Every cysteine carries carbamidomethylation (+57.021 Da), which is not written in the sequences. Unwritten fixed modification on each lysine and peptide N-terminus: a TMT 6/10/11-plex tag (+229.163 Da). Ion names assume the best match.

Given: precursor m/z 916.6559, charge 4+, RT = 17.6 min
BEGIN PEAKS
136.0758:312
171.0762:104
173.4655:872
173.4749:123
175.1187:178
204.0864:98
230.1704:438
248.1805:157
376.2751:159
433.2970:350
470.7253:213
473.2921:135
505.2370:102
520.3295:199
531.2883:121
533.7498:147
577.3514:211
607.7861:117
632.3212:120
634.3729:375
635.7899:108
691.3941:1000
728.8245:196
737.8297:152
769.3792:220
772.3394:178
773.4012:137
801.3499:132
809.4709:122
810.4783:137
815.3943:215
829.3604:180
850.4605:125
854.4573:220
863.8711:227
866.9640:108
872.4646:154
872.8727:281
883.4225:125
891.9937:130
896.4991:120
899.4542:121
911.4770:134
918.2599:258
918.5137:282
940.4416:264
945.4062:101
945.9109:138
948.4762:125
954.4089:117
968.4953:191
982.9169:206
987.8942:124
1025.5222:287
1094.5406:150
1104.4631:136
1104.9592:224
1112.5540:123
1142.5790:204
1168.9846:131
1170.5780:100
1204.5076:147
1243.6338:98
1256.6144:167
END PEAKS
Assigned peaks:
| m/z | ion |
|---|---|
| 376.28 | y1+ +K |
| 433.30 | y2+ +G |
| 520.33 | y3+ +S |
| 577.35 | y4+ +G |
| 634.37 | y5+ +G |
| 691.39 | y6+ +G |
| 854.46 | y7+ +Y |
| 911.48 | y8+ +G |
| 968.50 | y9+ +G |
| 1025.52 | y10+ +G |
| 1112.55 | y11+ +S |
| 1256.61 | y13+ +SG |
| 632.32 | b6+ |
| 769.38 | b7+ +H |
| 883.42 | b9+ +GG |
| 940.44 | b10+ +G |
| 470.73 | b10++ |
| 505.24 | b11++ +S[-18.0106] |
| 533.75 | b12++ +G |
| 635.79 | b14++ +FG |
| 728.82 | b16++ +GE |
| 772.34 | b17++ +S |
| 829.36 | b19++ +GG |
| 872.87 | b20++ +S |
| 954.41 | b21++ +Y |
| 982.92 | b22++ +G |
| 1104.46 | b25++ +GGE |
| 1168.98 | b26++ +E |
| 1204.51 | b27++ +A |
| 1094.54 | y11-H2O+ |
| 863.87 | b20-H2O++ |
| 945.41 | b21-H2O++ |
| 136.08 | Y immonium |
| 230.17 | cleaved tag |
| 945.91 | b21-H2O++ isotope |
| 1104.96 | b25++ isotope |
Likeliest peptide: GGSGGSHGGGS[-18.0106]GFGGESGGSYGGGEEASGSGGGYGGGSGK
Conf.: 90%
Modified residues: dehydration on S11 | Monoisotopic mass: 3662.5896 Da | Precursor mass error: +1.3 ppm | Matched intensity: 62% | Backbone bonds with an ion: 27 of 39 | Protein: Keratin, type I cytoskeletal 9 (KRT9, P35527) | Protein positions: 580-619 | Order not shown by the fragments: G1-S6, F13-G14, G15-E16, G23-E25, S28-G29

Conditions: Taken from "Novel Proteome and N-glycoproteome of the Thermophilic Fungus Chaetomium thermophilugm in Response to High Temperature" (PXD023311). The sample originates from Thermochaetoides thermophila. Sample details: strain: CGMCC 3.17990; material: mycelium; medium: CCM medium; time: 3 days growth; temperature: 30, 50 and 55 °C mixed in one TMT set; fraction: 1. Digestion was done with trypsin. How were the spectra acquired? On Q Exactive Plus, using HCD.